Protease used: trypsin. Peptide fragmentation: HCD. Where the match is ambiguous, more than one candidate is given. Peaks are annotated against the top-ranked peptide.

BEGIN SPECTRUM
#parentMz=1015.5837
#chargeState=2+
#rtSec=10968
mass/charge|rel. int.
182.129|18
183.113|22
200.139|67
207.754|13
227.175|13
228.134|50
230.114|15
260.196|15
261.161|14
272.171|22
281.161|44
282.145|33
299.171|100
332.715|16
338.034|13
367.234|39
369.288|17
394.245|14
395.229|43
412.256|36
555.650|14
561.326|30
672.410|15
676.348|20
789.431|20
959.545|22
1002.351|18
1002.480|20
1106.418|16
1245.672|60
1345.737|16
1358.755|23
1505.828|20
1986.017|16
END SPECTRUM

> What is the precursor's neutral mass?
The m/z less the proton mass (1.00728), all multiplied by 2, is 2029.153 Da.

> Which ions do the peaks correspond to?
[(260.196, "y2 +LK"), (561.326, "y5 +SVD"), (676.348, "y6 +D"), (789.431, "y7 +L"), (959.545, "y9 +GL"), (1245.672, "y12 +GTQ"), (1358.755, "y13 +I"), (1505.828, "y14 +F"), (228.134, "b2 +QV"), (299.171, "b3 +A"), (412.256, "b4 +I"), (672.410, "b6 +IF"), (281.161, "b3-H2O"), (282.145, "b3-NH3"), (394.245, "b4-H2O"), (395.229, "b4-NH3"), (200.139, "a2"), (227.175, "int(II)"), (230.114, "int(TQ)"), (261.161, "int(IF)")]

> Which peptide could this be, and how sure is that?
QVAIIFIGTQGLLDSVDLK
Certainty: 0.99